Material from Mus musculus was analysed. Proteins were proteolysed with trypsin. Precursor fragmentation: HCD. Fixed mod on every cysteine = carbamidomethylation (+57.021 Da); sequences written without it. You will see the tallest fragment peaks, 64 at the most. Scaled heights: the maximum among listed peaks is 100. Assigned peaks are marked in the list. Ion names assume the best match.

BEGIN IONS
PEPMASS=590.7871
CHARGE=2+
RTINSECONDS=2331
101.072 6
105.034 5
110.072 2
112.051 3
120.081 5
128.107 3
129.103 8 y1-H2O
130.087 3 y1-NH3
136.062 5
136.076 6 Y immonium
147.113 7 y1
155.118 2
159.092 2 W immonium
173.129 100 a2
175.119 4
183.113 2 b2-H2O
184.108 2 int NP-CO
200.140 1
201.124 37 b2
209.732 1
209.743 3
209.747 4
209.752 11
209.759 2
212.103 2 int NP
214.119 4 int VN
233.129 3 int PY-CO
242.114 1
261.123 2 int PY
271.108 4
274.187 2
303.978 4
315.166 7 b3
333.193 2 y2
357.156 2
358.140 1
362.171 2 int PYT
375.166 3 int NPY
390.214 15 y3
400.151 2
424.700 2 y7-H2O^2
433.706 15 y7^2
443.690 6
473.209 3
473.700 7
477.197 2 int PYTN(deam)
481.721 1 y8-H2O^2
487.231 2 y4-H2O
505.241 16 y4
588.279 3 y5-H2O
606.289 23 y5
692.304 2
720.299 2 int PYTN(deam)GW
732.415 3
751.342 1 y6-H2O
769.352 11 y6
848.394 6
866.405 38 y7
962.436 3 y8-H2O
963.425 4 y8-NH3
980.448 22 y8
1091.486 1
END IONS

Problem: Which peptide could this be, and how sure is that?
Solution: TVNPYTN(deam)GWK (confident)

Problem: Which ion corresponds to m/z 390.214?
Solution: At m/z 390.214: y3, corresponding to the last 3 residues (GWK), charge 1+.

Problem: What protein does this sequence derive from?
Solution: RNA binding protein fox-1 homolog 1 (Rbfox1, Q9JJ43), residues 200 to 209.

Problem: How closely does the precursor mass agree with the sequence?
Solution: Against the calculated m/z of 590.7853, the error is +3.1 ppm.